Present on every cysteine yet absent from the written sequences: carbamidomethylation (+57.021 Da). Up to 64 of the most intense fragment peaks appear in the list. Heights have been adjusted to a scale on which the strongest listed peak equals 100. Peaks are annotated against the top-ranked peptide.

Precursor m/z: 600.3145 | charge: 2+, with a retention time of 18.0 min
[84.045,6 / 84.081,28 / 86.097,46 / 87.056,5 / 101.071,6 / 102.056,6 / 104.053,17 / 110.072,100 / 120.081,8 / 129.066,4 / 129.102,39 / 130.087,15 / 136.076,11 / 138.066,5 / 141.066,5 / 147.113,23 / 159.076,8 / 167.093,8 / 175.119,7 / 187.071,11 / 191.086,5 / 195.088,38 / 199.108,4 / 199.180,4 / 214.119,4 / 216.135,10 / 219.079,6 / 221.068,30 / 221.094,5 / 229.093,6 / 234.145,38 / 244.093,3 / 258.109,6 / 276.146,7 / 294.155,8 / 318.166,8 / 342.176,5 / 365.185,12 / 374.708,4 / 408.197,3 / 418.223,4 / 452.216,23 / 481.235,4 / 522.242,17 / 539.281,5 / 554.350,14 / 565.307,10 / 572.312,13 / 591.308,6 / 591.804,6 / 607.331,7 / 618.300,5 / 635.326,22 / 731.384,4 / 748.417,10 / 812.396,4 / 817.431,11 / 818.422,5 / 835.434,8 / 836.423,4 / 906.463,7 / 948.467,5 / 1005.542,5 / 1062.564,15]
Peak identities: y1 +K (147.113), y2 +S (234.145), y3 +M (365.185), y4 +S (452.216), y5 +L (565.307), y8 +NNL (906.463), y9 +V (1005.542), y10 +G (1062.564), b2 +HG (195.088), b3 +V (294.155), b4 +N (408.197), b5 +N (522.242), b6 +L (635.326), b6(2+) (318.166), b7 +L (748.417), b7(2+) (374.708), b8 +S (835.434), b8(2+) (418.223), y1-H2O (129.102), y1-NH3 (130.087), y2-H2O (216.135), b3-H2O (276.146), b6-NH3 (618.300), b7-NH3 (731.384), b8-H2O (817.431), b8-NH3 (818.422), b9-H2O (948.467), a2 (167.093), a6 (607.331), precursor-H2O(2+) (591.308), precursor-NH3(2+) (591.804), int. SM-CO (191.086), int. VN (214.119), int. SM (219.079), int. NN (229.093), int. NNL (342.176), Imm-K-NH3 (84.081), Imm-L/I (86.097), Imm-N (87.056), Imm-M (104.053), Imm-H (110.072)
Suggested sequence: HGVNNLLSMSK
Reliability: 99%
Mods: none; Precursor error: +1.3 ppm; Explained intensity: 78%; Bonds covered: 10 of 10; Protein match: RRM domain-containing protein (BN1205_025340, B9PHI3)

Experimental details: Sample: Toxoplasma gondii RH. Sample conditions: strain: RH TIR1; material: tachyzoites grown in human foreskin fibroblasts; genotype: VMP1 auxin-inducible degron, HA-tagged; treatment: no auxin (IAA); time: 48 h post-infection; extract: anti-HA immunoprecipitate. Protein cleavage by trypsin. Fragmentation by HCD; spectra measured on Q Exactive HF.